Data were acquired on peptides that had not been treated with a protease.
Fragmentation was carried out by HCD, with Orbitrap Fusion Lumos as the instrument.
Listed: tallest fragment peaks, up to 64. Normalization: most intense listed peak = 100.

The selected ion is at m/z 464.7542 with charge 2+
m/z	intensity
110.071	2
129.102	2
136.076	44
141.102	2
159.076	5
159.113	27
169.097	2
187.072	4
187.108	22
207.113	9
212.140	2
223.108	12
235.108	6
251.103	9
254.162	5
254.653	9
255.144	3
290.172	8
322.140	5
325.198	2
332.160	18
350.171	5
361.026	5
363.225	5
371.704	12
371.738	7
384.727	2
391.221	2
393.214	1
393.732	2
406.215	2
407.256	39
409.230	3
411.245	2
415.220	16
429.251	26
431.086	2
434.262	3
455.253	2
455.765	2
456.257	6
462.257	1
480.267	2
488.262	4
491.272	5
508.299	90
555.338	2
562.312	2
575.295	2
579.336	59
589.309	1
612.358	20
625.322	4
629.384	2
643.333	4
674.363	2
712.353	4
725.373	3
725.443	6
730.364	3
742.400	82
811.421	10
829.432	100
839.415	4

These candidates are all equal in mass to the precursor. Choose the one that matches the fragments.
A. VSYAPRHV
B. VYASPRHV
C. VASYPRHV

A fits best. Matched b and y ion counts: 15 for A, 9 for B and 9 for C.

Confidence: 99%
Peak identities:
829.43  y7
508.30  y4
742.40  y6
579.34  y5
136.08  Y immonium
159.11  a2
187.11  b2
332.16  b3-H2O
415.22  y7²⁺
223.11  int. SY-CO
371.70  y6²⁺
811.42  b7
207.11  int. YA-CO
251.10  int. SY
254.65  y4²⁺
290.17  y5²⁺
235.11  int. YA
491.27  y4-NH3
350.17  b3
254.16  int. PR
322.14  int. SYA
488.26  int. YAPR
255.14  y2
725.37  y6-NH3
406.22  b7²⁺
325.20  int. APR
110.07  H immonium
411.25  y3
391.22  int. PRH
562.31  y5-NH3
674.36  b6
169.10  b2-H2O
462.26  int. APRH